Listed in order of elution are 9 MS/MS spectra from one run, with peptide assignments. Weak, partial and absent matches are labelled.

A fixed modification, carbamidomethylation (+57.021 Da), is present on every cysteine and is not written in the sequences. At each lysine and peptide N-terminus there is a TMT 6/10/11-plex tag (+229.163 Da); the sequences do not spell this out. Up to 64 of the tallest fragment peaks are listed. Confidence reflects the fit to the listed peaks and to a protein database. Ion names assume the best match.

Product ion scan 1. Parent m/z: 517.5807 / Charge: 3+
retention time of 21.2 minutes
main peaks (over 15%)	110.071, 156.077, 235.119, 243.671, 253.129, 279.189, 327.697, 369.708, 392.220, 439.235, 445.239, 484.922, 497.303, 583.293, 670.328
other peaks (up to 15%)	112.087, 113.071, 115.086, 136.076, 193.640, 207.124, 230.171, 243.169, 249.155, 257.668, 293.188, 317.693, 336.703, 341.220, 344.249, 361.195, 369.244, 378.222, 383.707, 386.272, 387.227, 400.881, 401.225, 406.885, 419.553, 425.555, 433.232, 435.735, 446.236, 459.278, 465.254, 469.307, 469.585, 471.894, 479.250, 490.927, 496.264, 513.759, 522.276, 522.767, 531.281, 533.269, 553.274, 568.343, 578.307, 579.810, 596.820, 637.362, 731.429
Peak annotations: 156.077 -> y1; 253.129 -> y2; 496.264 -> y4; 583.293 -> y5; 670.328 -> y6; 386.272 -> b1; 193.640 -> b1++; 257.668 -> b2++; 293.188 -> b3++; 235.119 -> y2-H2O; 497.303 -> b2-NH3; 249.155 -> b2-NH3++; 568.343 -> b3-NH3; 327.697 -> b4-H3PO4++; 392.220 -> b5-H3PO4++; 435.735 -> b6-H3PO4++; 479.250 -> b7-H3PO4++; 522.767 -> b8-H3PO4++; 484.922 -> precursor-H3PO4+++; 110.071 -> imm(H); 112.087 -> imm(R-NH3); 230.171 -> intact tag
Sequence: RQAS(+79.97)ESSSRPH [95%]
Order not shown by the fragments: S4-E5, S8-R9

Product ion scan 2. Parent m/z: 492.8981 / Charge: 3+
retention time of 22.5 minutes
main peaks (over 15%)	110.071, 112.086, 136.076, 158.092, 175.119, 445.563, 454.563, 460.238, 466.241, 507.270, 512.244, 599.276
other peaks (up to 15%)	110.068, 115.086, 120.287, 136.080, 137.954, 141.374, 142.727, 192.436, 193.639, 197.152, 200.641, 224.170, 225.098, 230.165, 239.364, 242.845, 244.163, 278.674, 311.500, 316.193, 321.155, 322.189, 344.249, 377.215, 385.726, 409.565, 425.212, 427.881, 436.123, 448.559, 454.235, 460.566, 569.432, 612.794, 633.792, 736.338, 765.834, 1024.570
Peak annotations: 175.119 -> y1; 425.212 -> y3; 512.244 -> y4; 599.276 -> y5; 736.338 -> y6; 193.639 -> b1++; 244.163 -> b2++; 158.092 -> y1-NH3; 321.155 -> y2-NH3; 278.674 -> b3-H3PO4++; 322.189 -> b4-H3PO4++; 460.238 -> precursor-H3PO4+++; 225.098 -> int SH; 110.071 -> imm(H); 112.086 -> imm(R-NH3); 136.076 -> imm(Y)
Sequence: RTS(+79.97)SHSSSYR [75%] / RT(+79.97)SSHSSSYR [15%] / RTSS(+79.97)HSSSYR [10%]
Positional isomers that this scan does not fully resolve.

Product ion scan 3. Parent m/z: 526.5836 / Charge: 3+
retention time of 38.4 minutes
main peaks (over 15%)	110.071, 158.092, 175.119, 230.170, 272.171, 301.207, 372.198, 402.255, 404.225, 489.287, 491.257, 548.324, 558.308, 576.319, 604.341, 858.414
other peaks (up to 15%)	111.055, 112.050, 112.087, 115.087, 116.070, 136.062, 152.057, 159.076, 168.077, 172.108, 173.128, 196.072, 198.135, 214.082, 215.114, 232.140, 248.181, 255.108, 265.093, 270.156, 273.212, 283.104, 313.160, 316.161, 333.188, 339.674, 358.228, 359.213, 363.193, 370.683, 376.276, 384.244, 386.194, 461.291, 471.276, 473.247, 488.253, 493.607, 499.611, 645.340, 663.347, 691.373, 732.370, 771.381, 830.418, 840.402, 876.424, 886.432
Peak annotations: 175.119 -> y1; 232.140 -> y2; 333.188 -> y3; 404.225 -> y4; 491.257 -> y5; 604.341 -> y6; 691.373 -> y7; 301.207 -> b1; 402.255 -> b2; 489.287 -> b3; 576.319 -> b4; 663.347 -> b5; 158.092 -> y1-NH3; 215.114 -> y2-NH3; 316.161 -> y3-NH3; 473.247 -> y5-H2O; 384.244 -> b2-H2O; 471.276 -> b3-H2O; 558.308 -> b4-H2O; 645.340 -> b5-H2O; 732.370 -> b6-H3PO4; 876.424 -> b8-H3PO4; 273.212 -> a1; 461.291 -> a3; 548.324 -> a4; 159.076 -> int SA; 112.087 -> imm(R-NH3); 230.170 -> intact tag
Sequence: ATSSSS(+79.97)GSLSATGR [70%] / ATSSSSGS(+79.97)LSATGR [15%] / ATSSS(+79.97)SGSLSATGR [10%]
Positional isomers that this scan does not fully resolve.

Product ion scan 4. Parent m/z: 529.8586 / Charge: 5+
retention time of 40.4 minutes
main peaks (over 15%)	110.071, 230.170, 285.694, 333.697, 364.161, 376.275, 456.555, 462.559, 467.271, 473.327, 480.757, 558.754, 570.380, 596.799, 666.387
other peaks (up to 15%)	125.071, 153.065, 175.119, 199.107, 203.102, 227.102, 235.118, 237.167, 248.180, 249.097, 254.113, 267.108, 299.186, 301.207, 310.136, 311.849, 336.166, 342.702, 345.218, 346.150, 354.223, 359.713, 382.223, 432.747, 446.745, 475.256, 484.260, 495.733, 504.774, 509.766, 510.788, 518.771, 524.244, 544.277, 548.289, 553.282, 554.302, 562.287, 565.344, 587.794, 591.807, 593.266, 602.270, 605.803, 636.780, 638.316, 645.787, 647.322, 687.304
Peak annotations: 376.275 -> y1; 473.327 -> y2; 237.167 -> y2++; 570.380 -> y3; 285.694 -> y3++; 354.223 -> y4++; 467.271 -> y6++; 311.849 -> y6+++; 510.788 -> y7++; 554.302 -> y8++; 299.186 -> b4++; 495.733 -> b7++; 524.244 -> b8++; 666.387 -> b5-H3PO4; 333.697 -> b5-H3PO4++; 382.223 -> b6-H3PO4++; 446.745 -> b7-H3PO4++; 475.256 -> b8-H3PO4++; 518.771 -> b9-H3PO4++; 558.754 -> b9-H2O++; 562.287 -> b10-H3PO4++; 602.270 -> b10-H2O++; 605.803 -> b11-H3PO4++; 645.787 -> b11-H2O++; 199.107 -> int PE-CO; 227.102 -> int PE; 235.118 -> int HP; 249.097 -> int EH-H2O; 267.108 -> int EH; 346.150 -> int PEH-H2O; 364.161 -> int PEH; 110.071 -> imm(H); 230.170 -> intact tag
Sequence: GRGPS(+79.97)PEGSSSTESSPEHPPK [99%]
Order not shown by the fragments: G1-P4, S5-E7, S9-E13, P16-E17

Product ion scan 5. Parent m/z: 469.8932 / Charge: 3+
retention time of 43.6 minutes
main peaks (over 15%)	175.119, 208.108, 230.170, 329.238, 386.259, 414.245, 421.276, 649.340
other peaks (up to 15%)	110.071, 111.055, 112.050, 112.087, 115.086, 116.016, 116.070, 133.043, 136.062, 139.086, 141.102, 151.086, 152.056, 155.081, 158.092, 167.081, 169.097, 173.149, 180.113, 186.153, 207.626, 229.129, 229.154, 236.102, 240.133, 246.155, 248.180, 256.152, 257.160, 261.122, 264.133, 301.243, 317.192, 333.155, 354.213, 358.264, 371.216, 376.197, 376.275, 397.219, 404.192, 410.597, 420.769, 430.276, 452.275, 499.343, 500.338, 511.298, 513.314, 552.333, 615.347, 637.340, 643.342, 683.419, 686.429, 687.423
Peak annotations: 175.119 -> y1; 246.155 -> y2; 317.192 -> y3; 414.245 -> y4; 207.626 -> y4++; 511.298 -> y5; 256.152 -> y5++; 329.238 -> b1; 386.259 -> b2; 643.342 -> b4; 158.092 -> y1-NH3; 229.129 -> y2-NH3; 397.219 -> y4-NH3; 301.243 -> a1; 358.264 -> a2; 615.347 -> a4; 141.102 -> int PA-CO; 155.081 -> int GP; 169.097 -> int PA; 240.133 -> int PAA; 112.087 -> imm(R-NH3); 133.043 -> imm(C(cam)); 230.170 -> intact tag
Sequence: VGPCSS(+79.97)PPAAR [85%] / VGPCS(+79.97)SPPAAR [15%]
Positional isomers that this scan does not fully resolve.
Order not shown by the fragments: P3-C4, S5-S6

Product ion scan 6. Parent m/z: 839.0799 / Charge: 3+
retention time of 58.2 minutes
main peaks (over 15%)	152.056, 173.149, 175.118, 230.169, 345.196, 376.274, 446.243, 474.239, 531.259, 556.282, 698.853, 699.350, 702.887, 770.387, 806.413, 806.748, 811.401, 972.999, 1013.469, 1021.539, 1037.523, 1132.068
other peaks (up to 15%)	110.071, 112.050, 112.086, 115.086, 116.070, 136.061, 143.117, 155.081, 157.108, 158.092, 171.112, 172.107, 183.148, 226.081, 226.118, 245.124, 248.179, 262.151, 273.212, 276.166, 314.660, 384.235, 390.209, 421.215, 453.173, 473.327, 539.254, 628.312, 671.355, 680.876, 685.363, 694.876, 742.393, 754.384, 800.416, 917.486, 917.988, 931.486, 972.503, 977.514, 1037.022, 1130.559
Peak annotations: 175.118 -> y1; 262.151 -> y2; 390.209 -> y3; 345.196 -> b1; 474.239 -> b2; 531.259 -> b3; 628.312 -> b4; 699.350 -> b5; 770.387 -> b6; 1013.469 -> b9; 698.853 -> b13++; 931.486 -> b18++; 157.108 -> y1-H2O; 158.092 -> y1-NH3; 245.124 -> y2-NH3; 556.282 -> y5-H3PO4; 754.384 -> y7-H3PO4; 811.401 -> y8-H3PO4; 1021.539 -> y10-H3PO4; 702.887 -> y14-H3PO4++; 972.503 -> y21-H3PO4++; 1037.022 -> y22-H3PO4++; 446.243 -> a2; 671.355 -> a5; 742.393 -> a6; 806.413 -> precursor-H3PO4+++; 143.117 -> int GL-CO; 155.081 -> int GP; 171.112 -> int GL; 226.118 -> int GPA; 384.235 -> int GLGR; 112.086 -> imm(R-NH3); 230.169 -> intact tag; 806.748 -> precursor-H3PO4+++ isotope; 972.999 -> y21-H3PO4++ isotope; 1037.523 -> y22-H3PO4++ isotope
Sequence: DEGPAAAGDGLGRPLGPTPS(+79.97)QSR [90%] / DEGPAAAGDGLGRPLGPT(+79.97)PSQSR [10%]
Positional isomers that this scan does not fully resolve.
Order not shown by the fragments: A7-D9, G10-R13, P14-T18, P19-S20

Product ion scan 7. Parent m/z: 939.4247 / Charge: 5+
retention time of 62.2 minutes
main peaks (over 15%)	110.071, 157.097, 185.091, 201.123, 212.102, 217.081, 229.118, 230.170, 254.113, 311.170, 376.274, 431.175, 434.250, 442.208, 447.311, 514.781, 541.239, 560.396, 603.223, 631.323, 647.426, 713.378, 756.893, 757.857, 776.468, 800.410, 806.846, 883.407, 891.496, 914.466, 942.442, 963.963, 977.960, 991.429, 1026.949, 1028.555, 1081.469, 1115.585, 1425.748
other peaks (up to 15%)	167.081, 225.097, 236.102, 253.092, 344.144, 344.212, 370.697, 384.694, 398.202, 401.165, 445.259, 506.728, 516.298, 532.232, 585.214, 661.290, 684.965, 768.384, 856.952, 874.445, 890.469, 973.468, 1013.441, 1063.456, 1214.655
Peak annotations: 376.274 -> y1; 447.311 -> y2; 560.396 -> y3; 647.426 -> y4; 776.468 -> y5; 891.496 -> y6; 1028.555 -> y7; 514.781 -> y7++; 1115.585 -> y8; 1214.655 -> y9; 1425.748 -> y11; 713.378 -> y11++; 756.893 -> y12++; 800.410 -> y13++; 856.952 -> y14++; 914.466 -> y15++; 344.212 -> b1; 445.259 -> b2; 516.298 -> b3; 631.323 -> b4; 768.384 -> b5; 384.694 -> b5++; 883.407 -> b6; 442.208 -> b6++; 506.728 -> b7++; 1081.469 -> b8-H3PO4; 541.239 -> b8-H3PO4++; 806.846 -> b12-H3PO4++; 991.429 -> b16-H3PO4++; 1026.949 -> b17-H3PO4++; 157.097 -> int PS-CO; 167.081 -> int PS-H2O; 185.091 -> int PS; 201.123 -> int IS; 212.102 -> int PN; 217.081 -> int SE; 225.097 -> int SH; 229.118 -> int DI; 253.092 -> int DH; 311.170 -> int PNV; 344.144 -> int DID; 398.202 -> int SPNV; 401.165 -> int PSSE; 431.175 -> int SDID; 603.223 -> int PSSESD; 110.071 -> imm(H); 230.170 -> intact tag
Sequence: NTADHDES(+79.97)PPRT(+79.97)PTGNAPSSESDIDISSPNVSHDESIAK [95%]
Order not shown by the fragments: S8-I24, P29-N30

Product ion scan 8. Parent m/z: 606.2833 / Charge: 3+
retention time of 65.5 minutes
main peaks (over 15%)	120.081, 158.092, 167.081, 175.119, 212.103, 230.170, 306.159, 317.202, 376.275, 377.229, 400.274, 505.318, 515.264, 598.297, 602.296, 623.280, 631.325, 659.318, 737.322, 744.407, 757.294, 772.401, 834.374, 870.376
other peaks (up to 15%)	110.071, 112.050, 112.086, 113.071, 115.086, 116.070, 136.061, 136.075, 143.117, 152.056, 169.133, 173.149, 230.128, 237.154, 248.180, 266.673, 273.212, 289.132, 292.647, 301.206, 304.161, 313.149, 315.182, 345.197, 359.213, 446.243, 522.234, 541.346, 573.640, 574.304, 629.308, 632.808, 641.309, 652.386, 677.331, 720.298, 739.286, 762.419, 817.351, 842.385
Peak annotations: 175.119 -> y1; 306.159 -> y2; 522.234 -> y4; 623.280 -> y5; 737.322 -> y6; 834.374 -> y7; 317.202 -> b1; 446.243 -> b2; 757.294 -> b5; 870.376 -> b6; 158.092 -> y1-NH3; 289.132 -> y2-NH3; 720.298 -> y6-NH3; 817.351 -> y7-NH3; 515.264 -> b3-H3PO4; 602.296 -> b4-H3PO4; 659.318 -> b5-H3PO4; 739.286 -> b5-H2O; 772.401 -> b6-H3PO4; 842.385 -> a6; 212.103 -> int PN; 313.149 -> int PNT; 112.086 -> imm(R-NH3); 230.170 -> intact tag
Sequence: SES(+79.97)SGILPNTTDMR [90%] / SESS(+79.97)GILPNTTDMR [5%]
Positional isomers that this scan does not fully resolve.
Order not shown by the fragments: S3-G5, T11-D12

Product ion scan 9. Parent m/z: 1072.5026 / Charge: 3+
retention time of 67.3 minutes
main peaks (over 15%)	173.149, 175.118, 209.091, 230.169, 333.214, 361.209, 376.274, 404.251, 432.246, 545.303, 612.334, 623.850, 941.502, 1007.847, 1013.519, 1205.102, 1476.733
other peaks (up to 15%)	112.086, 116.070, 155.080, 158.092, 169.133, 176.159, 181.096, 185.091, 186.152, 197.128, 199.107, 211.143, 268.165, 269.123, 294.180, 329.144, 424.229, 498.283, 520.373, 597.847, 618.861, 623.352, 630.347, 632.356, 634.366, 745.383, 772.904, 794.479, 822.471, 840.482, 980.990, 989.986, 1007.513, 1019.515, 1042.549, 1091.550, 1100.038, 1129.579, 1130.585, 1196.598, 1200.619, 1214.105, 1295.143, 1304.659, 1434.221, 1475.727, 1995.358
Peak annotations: 175.118 -> y1; 545.303 -> y4; 745.383 -> y6; 941.502 -> y8; 1042.549 -> y9; 1129.579 -> y10; 1200.619 -> y11; 1475.727 -> y14; 361.209 -> b1; 432.246 -> b2; 630.347 -> b4; 840.482 -> b6; 597.847 -> b9++; 158.092 -> y1-NH3; 612.334 -> b4-H2O; 822.471 -> b6-H2O; 632.356 -> b10-H3PO4++; 333.214 -> a1; 404.251 -> a2; 169.133 -> int PV-CO; 181.096 -> int PT-H2O; 197.128 -> int PV; 199.107 -> int PT; 211.143 -> int PI; 268.165 -> int PVA; 329.144 -> int AEQ; 112.086 -> imm(R-NH3); 230.169 -> intact tag; 1130.585 -> y10 isotope
Sequence: MAPTPIPTRS(+79.97)PS(+79.97)DSSTASTPVAEQIER [85%] / something unlisted [15%]
Order not shown by the fragments: P3-T4, P5-I6, P7-R9, S10-D13, S14-T16, P20-V21, A22-E23, Q24-E26

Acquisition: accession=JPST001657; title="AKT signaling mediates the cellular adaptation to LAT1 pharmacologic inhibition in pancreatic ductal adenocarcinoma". Taxonomy: Homo sapiens. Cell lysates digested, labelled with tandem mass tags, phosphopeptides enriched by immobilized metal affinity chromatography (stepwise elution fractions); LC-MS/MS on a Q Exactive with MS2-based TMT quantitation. Proteolysis: trypsin. Acquisition was done on Q Exactive.